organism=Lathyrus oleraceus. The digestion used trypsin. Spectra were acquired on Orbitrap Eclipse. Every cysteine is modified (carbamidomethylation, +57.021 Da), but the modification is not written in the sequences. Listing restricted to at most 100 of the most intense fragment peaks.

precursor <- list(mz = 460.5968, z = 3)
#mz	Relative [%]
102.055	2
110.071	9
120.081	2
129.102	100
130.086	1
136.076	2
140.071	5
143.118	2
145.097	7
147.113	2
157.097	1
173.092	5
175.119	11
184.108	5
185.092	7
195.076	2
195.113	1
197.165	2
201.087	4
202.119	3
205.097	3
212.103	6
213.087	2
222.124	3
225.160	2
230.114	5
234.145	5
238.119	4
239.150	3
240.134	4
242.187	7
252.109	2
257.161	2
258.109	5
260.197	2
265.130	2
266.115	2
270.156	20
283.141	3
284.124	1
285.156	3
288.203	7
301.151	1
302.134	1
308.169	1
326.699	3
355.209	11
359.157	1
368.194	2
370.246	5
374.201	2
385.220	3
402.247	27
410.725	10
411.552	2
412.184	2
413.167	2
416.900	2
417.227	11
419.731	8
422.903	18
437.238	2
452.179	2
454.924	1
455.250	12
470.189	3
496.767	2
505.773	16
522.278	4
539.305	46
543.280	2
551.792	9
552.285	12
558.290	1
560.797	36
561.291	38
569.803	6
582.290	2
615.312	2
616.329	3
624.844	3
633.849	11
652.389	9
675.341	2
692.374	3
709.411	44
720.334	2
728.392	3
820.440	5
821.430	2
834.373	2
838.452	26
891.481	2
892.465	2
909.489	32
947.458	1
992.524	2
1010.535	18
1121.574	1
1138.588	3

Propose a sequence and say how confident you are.
IKQTAEGLHNLR
Confidence: very strong
Lower-ranked matches: n/a

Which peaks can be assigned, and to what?
175.119,y1
288.203,y2
402.247,y3
539.305,y4
270.156,y4++
652.389,y5
326.699,y5++
709.411,y6
355.209,y6++
838.452,y7
419.731,y7++
909.489,y8
455.250,y8++
1010.535,y9
505.773,y9++
1138.588,y10
569.803,y10++
633.849,y11++
422.903,y11+++
242.187,b2
370.246,b3
728.392,b7
385.220,y3-NH3
522.278,y4-NH3
820.440,y7-H2O
821.430,y7-NH3
410.725,y7-H2O++
891.481,y8-H2O
892.465,y8-NH3
992.524,y9-H2O
496.767,y9-H2O++
1121.574,y10-NH3
560.797,y10-H2O++
561.291,y10-NH3++
624.844,y11-H2O++
225.160,b2-NH3
454.924,precursor-NH3+++
145.097,internal TA-CO
173.092,internal TA
201.087,internal AE
202.119,internal QT-CO
212.103,internal QT-H2O
230.114,internal QT
252.109,internal HN
257.161,internal KQ
258.109,internal AEG
283.141,internal QTA-H2O
284.124,internal TAE-H2O
301.151,internal QTA
302.134,internal TAE
308.169,internal GLH
359.157,internal TAEG
102.055,immonium E
110.071,immonium H